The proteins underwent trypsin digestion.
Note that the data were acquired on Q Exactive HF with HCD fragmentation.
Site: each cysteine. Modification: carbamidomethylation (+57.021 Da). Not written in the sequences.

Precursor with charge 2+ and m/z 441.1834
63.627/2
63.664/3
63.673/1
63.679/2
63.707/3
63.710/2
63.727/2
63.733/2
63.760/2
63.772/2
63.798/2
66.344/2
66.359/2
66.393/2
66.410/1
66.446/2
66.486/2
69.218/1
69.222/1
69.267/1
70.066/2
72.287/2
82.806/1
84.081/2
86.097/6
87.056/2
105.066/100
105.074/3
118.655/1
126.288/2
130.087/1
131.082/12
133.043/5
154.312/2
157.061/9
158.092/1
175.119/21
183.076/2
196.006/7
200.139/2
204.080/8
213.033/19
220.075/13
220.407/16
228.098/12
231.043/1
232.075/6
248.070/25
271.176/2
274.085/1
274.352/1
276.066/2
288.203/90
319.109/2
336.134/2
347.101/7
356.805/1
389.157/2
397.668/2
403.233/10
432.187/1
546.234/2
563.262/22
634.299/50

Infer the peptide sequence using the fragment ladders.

The precursor sits at m/z 441.1834 with charge 2+, so the neutral mass is 880.352 Da.

y fragments, read from the C-terminus, starting with one water and one proton (19.018):
y1 175.119: +156.101 = R
y2 288.203: +113.084 = L/I
y3 403.233: +115.030 = D
y4 563.262: +160.029 = C(+57.02)
y5 634.299: +71.037 = A
Last y -> MH+ (whole peptide): 247.06 = a gap (could be C(+57.02) + S, in either order)

Stepping through the b ions from the N-terminus, beginning from a proton (1.007):
b2 248.070: +247.063 = a gap (could be C(+57.02) + S, in either order)
b3 319.109: +71.039 = A

These steps get as far as [gap 247.063]ACDLR, leaving the gaps open. Mass does not tell L from I, so L stands for either.

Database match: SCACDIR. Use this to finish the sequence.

SC[Carbamidomethyl] weighs 247.063, for the gap of 247.063.
Its calculated mass is 880.353 Da, and the precursor gives 880.352.

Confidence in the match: 99%
Marked peaks: {"86.097": "Imm-L/I", "133.043": "Imm-C(cam)", "158.092": "y1-NH3", "175.119": "y1", "204.080": "int. CA-CO", "220.075": "a2", "232.075": "int. CA", "248.070": "b2", "271.176": "y2-NH3", "276.066": "int. CD", "288.203": "y2", "319.109": "b3", "347.101": "int. ACD", "389.157": "y6-NH3^2+", "397.668": "y6^2+", "403.233": "y3", "546.234": "y4-NH3", "563.262": "y4", "634.299": "y5"}